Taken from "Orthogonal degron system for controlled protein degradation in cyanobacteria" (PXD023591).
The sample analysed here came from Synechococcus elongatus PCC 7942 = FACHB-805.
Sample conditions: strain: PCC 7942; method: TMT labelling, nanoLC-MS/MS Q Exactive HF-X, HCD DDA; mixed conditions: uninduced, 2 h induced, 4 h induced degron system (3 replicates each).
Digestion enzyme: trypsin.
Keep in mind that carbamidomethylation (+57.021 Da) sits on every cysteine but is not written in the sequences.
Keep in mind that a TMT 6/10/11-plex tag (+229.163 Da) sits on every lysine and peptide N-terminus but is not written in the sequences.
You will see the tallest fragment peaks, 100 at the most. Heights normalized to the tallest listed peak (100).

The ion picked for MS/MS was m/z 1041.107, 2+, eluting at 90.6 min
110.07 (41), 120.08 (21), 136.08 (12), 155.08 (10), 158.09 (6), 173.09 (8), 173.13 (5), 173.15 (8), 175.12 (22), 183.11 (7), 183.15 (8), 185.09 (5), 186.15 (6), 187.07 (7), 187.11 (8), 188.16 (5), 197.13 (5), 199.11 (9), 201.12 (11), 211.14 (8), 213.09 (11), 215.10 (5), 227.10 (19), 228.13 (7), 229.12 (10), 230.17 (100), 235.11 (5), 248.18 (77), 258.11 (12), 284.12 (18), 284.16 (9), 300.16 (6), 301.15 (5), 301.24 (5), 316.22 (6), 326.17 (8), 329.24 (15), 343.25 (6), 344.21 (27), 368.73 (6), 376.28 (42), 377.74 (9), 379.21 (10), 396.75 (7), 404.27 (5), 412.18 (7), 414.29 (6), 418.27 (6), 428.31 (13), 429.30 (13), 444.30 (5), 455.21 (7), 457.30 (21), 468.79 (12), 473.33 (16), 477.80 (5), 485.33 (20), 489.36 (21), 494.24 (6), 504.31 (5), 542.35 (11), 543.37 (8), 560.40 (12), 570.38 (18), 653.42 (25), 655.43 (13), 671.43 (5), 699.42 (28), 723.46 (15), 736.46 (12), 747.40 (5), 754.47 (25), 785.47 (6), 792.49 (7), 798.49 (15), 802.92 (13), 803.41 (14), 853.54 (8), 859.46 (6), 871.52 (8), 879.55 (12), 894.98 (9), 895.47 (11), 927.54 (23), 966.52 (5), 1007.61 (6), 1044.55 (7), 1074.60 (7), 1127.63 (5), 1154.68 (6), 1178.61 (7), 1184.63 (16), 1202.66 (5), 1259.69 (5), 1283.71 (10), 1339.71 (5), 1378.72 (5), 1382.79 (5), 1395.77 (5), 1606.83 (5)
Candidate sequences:
1) NILEVEFQGVYALK (99%)
Modified residues: only the fixed ones | Elemental formula: C92[13C]8H159N19[15N]2O26 | Matched intensity: 37% | Bonds covered: 13 of 13 | Source protein: Circadian clock oscillator protein KaiB (kaiB, Q79PF5) | Measured neutral mass: 2080.199 Da
Peak labels: 120.08 imm(F); 136.08 imm(Y); 230.17 tag ion; 316.22 a1; 344.21 b1; 376.28 y1; 429.30 a2; 457.30 b2; 489.36 y2; 504.31 y7++; 543.37 y3-NH3; 560.40 y3; 570.38 b3; 671.43 a4; 699.42 b4; 723.46 y4; 798.49 b5; 879.55 y6; 927.54 b6; 1007.61 y7; 1074.60 b7; 1154.68 y8; 1202.66 b8; 1259.69 b9; 1283.71 y9; 1382.79 y10